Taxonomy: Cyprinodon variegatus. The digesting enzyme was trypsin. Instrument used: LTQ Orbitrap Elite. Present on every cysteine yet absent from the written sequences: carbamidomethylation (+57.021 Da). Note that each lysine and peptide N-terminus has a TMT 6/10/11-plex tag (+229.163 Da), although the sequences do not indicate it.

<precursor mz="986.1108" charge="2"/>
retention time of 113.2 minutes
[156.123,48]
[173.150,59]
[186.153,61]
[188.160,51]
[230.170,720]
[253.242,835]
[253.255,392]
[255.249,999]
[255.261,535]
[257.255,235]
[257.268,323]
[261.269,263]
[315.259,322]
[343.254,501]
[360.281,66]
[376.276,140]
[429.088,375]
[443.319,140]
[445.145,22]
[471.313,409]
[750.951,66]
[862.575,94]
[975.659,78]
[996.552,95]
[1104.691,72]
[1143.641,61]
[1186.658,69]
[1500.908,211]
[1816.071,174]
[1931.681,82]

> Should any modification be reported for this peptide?
None to report.

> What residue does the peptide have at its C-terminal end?
Lysine, symbol K.

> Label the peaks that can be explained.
[(376.276, "y1"), (862.575, "y3"), (975.659, "y4"), (1104.691, "y5"), (1500.908, "y9"), (750.951, "y9++"), (343.254, "b1"), (471.313, "b2"), (996.552, "b7"), (315.259, "a1"), (443.319, "a2"), (230.170, "cleaved tag")]

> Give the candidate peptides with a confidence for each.
LQPLADEIKEK
Reliability: 99%
Not ruled out: none

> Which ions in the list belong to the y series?
y1, y3, y4, y5 and y9.

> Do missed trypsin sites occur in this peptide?
1 (after K9).

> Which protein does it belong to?
Apolipoprotein A-Ib (A0A3Q2D4Y7), residues 238 to 248.